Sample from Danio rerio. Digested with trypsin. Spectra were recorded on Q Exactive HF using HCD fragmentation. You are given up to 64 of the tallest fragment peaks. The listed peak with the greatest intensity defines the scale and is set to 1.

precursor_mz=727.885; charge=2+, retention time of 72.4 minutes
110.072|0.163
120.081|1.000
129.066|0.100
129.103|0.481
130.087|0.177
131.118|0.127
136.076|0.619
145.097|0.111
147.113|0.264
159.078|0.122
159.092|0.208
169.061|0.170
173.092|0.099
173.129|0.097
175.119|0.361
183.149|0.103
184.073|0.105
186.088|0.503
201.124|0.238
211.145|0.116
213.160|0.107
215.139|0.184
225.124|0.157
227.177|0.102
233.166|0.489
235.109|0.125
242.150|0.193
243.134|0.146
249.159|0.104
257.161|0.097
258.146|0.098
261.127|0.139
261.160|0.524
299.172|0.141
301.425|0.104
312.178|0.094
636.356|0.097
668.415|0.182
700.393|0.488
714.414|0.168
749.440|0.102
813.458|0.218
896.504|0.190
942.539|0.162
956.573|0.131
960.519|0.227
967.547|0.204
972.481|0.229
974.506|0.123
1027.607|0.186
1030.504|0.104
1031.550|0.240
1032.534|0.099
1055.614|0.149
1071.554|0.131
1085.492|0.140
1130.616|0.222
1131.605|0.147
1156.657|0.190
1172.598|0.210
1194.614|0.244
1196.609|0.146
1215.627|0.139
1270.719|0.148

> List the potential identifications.
FLYAFLQM(ox)LHR
Assignment confidence: confident

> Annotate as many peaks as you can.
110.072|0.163 Imm-H
120.081|1.000 Imm-F
129.066|0.100 none
129.103|0.481 none
130.087|0.177 none
131.118|0.127 none
136.076|0.619 Imm-Y
145.097|0.111 none
147.113|0.264 none
159.078|0.122 none
159.092|0.208 none
169.061|0.170 none
173.092|0.099 none
173.129|0.097 none
175.119|0.361 y_1
183.149|0.103 none
184.073|0.105 none
186.088|0.503 none
201.124|0.238 none
211.145|0.116 none
213.160|0.107 none
215.139|0.184 none
225.124|0.157 none
227.177|0.102 none
233.166|0.489 a_2
235.109|0.125 none
242.150|0.193 none
243.134|0.146 none
249.159|0.104 none
257.161|0.097 none
258.146|0.098 none
261.127|0.139 none
261.160|0.524 b_2
299.172|0.141 none
301.425|0.104 none
312.178|0.094 y_2
636.356|0.097 y_5-CH4SO
668.415|0.182 none
700.393|0.488 none
714.414|0.168 none
749.440|0.102 y_6-CH4SO
813.458|0.218 none
896.504|0.190 none
942.539|0.162 none
956.573|0.131 none
960.519|0.227 y_7
967.547|0.204 y_8-CH4SO
972.481|0.229 none
974.506|0.123 none
1027.607|0.186 none
1030.504|0.104 b_8
1031.550|0.240 y_8
1032.534|0.099 none
1055.614|0.149 none
1071.554|0.131 none
1085.492|0.140 none
1130.616|0.222 y_9-CH4SO
1131.605|0.147 none
1156.657|0.190 none
1172.598|0.210 none
1194.614|0.244 y_9
1196.609|0.146 none
1215.627|0.139 none
1270.719|0.148 none